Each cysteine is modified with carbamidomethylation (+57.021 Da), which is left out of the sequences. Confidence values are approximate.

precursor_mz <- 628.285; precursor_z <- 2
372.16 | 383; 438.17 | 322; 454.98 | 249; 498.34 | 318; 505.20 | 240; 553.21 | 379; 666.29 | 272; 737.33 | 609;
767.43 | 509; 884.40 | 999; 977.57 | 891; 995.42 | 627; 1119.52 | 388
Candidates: {"GWQFALDMCK": "90%"}
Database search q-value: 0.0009
Residues the ladder does not order: G1-Q3, D7-K10
Explained peaks: 884.40 (y7), 995.42 (y8-17), 737.33 (y6), 553.21 (y4), 666.29 (y5)

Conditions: Sampled organism(s): Arabidopsis thaliana. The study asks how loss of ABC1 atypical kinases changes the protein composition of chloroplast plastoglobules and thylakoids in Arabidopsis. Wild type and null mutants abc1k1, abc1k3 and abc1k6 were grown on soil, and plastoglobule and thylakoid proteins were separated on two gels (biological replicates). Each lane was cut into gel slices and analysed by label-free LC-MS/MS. Protein cleavage by trypsin. Recorded on Q Exactive.